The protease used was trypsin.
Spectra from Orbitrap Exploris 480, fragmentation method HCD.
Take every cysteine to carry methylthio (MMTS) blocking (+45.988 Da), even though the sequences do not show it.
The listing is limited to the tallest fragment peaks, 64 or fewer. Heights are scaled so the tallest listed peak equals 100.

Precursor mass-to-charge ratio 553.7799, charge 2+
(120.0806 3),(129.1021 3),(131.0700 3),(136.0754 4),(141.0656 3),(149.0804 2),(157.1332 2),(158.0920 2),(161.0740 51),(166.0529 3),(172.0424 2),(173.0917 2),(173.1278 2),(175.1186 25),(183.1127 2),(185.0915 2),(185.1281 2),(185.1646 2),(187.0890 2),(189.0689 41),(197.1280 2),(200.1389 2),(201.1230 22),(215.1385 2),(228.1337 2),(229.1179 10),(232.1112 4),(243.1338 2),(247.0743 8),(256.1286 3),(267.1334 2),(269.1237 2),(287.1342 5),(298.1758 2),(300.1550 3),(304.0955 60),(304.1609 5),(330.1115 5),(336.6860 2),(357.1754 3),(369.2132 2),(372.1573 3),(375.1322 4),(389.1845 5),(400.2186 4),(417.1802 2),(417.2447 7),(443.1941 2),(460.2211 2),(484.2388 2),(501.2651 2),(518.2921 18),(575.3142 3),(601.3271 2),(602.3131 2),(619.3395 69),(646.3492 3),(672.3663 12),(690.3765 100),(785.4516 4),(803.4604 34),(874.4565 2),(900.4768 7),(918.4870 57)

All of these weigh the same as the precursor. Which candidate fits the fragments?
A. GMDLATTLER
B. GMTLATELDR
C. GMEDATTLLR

A, namely GMDLATTLER.

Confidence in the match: very high
Ion assignments:
157.1332 internal-LA-CO
158.0920 y(1)-NH3
161.0740 a(2)
173.0917 internal-AT
175.1186 y(1)
185.1281 internal-LA
189.0689 b(2)
197.1280 internal-TL-H2O
201.1230 internal-DL-CO
215.1385 internal-TL
229.1179 internal-DL
243.1338 internal-LE
247.0743 internal-MD
287.1342 y(2)-NH3
300.1550 internal-DLA
304.0955 b(3)
304.1609 y(2)
336.6860 y(6)-H2O^2
389.1845 a(4)
400.2186 y(3)-NH3
417.1802 b(4)
417.2447 y(3)
501.2651 y(4)-NH3
518.2921 y(4)
601.3271 y(5)-H2O
602.3131 y(5)-NH3
619.3395 y(5)
672.3663 y(6)-H2O
690.3765 y(6)
785.4516 y(7)-H2O
803.4604 y(7)
900.4768 y(8)-H2O
918.4870 y(8)